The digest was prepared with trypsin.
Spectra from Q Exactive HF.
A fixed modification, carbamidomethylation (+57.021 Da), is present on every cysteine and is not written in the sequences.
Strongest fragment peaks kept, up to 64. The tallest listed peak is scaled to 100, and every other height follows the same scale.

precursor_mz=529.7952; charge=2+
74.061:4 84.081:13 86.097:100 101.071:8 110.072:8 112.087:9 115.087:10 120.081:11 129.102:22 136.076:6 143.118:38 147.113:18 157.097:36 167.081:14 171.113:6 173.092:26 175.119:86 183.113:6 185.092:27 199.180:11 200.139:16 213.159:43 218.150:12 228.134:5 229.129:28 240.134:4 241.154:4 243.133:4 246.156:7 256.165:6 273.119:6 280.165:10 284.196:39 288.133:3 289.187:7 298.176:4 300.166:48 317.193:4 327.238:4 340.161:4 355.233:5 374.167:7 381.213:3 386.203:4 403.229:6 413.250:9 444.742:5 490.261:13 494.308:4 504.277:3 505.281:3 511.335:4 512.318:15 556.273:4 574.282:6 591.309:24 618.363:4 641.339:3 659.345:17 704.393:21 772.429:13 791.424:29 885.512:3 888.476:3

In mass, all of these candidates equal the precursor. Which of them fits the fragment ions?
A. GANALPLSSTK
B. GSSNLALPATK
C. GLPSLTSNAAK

C. b and y ions matched: 1 for A, 1 for B and 11 for C.

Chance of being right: 0.99
Marked peaks: 74.061 Imm-T, 84.081 Imm-K-NH3, 86.097 Imm-L/I, 129.102 y1-H2O, 143.118 a2, 147.113 y1, 171.113 b2, 200.139 y2-H2O, 218.150 y2, 273.119 internal SNA, 280.165 internal LPS-H2O, 289.187 y3, 298.176 internal LPS, 374.167 internal TSNA, 386.203 y4-NH3, 403.229 y4, 444.742 y9++, 490.261 y5, 574.282 y6-NH3, 591.309 y6, 704.393 y7, 791.424 y8, 888.476 y9